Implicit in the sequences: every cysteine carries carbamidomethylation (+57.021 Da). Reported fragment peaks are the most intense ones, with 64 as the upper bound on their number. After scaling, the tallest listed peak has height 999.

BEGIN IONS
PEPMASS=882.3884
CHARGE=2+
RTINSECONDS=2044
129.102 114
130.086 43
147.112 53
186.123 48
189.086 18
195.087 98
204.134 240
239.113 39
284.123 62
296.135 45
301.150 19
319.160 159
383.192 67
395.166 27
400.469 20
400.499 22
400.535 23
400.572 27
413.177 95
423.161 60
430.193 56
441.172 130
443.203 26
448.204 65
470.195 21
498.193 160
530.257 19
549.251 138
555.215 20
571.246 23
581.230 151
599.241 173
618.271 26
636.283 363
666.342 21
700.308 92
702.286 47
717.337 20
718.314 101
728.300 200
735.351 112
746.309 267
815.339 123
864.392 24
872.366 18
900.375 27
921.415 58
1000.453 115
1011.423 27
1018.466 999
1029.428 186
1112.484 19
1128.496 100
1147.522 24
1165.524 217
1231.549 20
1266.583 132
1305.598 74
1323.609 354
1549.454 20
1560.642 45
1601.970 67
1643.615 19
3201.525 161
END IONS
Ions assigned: y1 +K = 147.112; y2 +G = 204.134; y3 +N[Deamidated] = 319.160; y4 +E = 448.204; y5 +T = 549.251; y6 +S = 636.283; y7 +V = 735.351; y8 +E = 864.392; y9 +G = 921.415; y10 +P = 1018.466; y12 +TF = 1266.583; y13 +G = 1323.609; b4 = 441.172; b5 +G = 498.193; b6 +T = 599.241; b7 +F = 746.309; b9 +PG = 900.375; b10 +E = 1029.428; b11 +V = 1128.496; b15 = 1560.642; y1-H2O = 129.102; y1-NH3 = 130.086; y2-H2O = 186.123; y3-H2O = 301.150; y4-H2O = 430.193; y6-H2O = 618.271; y7-H2O = 717.337; y10-H2O = 1000.453; y11-H2O = 1147.522; y13-H2O = 1305.598; b4-H2O = 423.161; b6-H2O = 581.230; b7-H2O = 728.300; b8-H2O^2 = 413.177; b10-H2O = 1011.423; a6 = 571.246; a7 = 718.314; internal ST = 189.086; internal HG = 195.087; internal TH = 239.113; internal PGE = 284.123; internal THG = 296.135; internal PGEV = 383.192; internal HGTF = 443.203
Putative IDs:
1. DSTHGTFPGEVSTEN[Deamidated]GK (0.99)
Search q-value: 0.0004; Residues whose order the peaks leave open: D1-H4

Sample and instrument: Material from Schistosoma mansoni was analysed. The sample: material: esophageal fragment of adult worm; time: adult, 45 days after mouse infection. The peptides result from digestion with trypsin. Spectra from Q Exactive HF.